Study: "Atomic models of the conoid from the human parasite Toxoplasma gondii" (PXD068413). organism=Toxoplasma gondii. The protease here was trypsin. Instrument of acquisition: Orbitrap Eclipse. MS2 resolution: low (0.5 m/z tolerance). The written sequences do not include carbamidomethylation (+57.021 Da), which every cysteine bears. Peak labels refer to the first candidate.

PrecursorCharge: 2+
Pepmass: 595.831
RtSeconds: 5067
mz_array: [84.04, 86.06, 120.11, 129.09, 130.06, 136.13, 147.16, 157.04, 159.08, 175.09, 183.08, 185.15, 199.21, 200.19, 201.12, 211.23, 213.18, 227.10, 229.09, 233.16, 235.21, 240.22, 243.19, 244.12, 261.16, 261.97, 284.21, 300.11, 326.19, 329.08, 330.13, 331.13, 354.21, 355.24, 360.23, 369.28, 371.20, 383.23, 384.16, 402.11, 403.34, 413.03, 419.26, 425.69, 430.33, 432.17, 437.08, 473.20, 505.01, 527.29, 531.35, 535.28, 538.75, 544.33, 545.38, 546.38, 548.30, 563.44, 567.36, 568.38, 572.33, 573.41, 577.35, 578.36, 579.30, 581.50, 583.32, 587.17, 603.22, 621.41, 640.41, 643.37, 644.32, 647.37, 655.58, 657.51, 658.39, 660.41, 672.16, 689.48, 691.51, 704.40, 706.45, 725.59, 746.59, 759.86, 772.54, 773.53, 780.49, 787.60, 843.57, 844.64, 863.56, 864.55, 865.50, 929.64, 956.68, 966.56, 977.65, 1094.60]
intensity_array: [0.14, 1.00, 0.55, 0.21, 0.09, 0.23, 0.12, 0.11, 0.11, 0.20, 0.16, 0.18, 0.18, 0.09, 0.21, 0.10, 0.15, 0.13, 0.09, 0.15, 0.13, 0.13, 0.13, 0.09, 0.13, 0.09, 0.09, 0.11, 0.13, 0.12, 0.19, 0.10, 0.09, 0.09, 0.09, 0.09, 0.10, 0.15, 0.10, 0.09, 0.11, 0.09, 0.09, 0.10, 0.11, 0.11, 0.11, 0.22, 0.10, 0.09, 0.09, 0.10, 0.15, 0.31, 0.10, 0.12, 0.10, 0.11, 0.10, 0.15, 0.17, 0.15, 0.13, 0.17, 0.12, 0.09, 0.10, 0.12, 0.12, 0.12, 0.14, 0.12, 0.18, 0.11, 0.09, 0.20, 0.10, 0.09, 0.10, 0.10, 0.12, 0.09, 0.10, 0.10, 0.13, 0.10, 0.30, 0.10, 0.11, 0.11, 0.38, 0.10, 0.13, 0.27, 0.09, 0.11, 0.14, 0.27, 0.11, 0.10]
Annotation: 175.09 [y1], 473.20 [y4], 544.33 [y5], 657.51 [y6], 772.54 [y7], 843.57 [y8], 956.68 [y9], 235.21 [b2], 419.26 [b4], 647.37 [b6], 330.13 [b3-H2O], 86.06 [imm. L/I], 545.38 [y5 M+1], 658.39 [y6 M+1], 773.53 [y7 M+1], 844.64 [y8 M+1]
Match: FSLADLAGQIR (secure, 99%)
Molecular formula: C53H87N15O16; Monoisotopic mass: 1189.6455 Da; Explained intensity: 25%; Bonds covered: 7 of 10; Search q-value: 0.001; Protein: Uncharacterized protein (TGME49_207040, S8ESL3); Residues: 1070-1080; Order taken from the database: F1-S2, G8-I10